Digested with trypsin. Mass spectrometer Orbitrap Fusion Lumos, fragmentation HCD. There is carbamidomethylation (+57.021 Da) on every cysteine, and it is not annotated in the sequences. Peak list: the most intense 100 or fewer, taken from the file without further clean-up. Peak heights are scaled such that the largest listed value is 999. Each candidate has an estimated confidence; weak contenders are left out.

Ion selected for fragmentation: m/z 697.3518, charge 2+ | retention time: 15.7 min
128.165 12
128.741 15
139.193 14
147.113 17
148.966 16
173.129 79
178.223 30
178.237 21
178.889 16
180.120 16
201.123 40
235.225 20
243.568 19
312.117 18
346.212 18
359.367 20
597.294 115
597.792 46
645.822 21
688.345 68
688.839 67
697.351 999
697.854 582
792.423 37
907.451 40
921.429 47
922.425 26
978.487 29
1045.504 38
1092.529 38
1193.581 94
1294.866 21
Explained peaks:
  147.113 y1 +K
  792.423 y7
  907.451 y8 +D
  978.487 y9 +A
  1092.529 y10 +N
  1193.581 y11 +T
  597.294 y11²⁺
  201.123 b2 +TV
  1045.504 b10
  173.129 a2
  688.345 precursor-H2O²⁺
  697.351 precursor²⁺
  597.792 y11²⁺+i
  697.854 precursor²⁺+i
Assignment: TVTNADGRTETTK (0.99)
Elemental formula: C55H96N18O24 | Theoretical neutral mass: 1392.6845 Da | Precursor mass error: +3.3 ppm | Backbone bonds with an ion: 7 of 12 | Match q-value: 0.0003 | Precursor neutral mass: 1392.689 Da | Residues the ladder does not order: T1-V2, G7-E10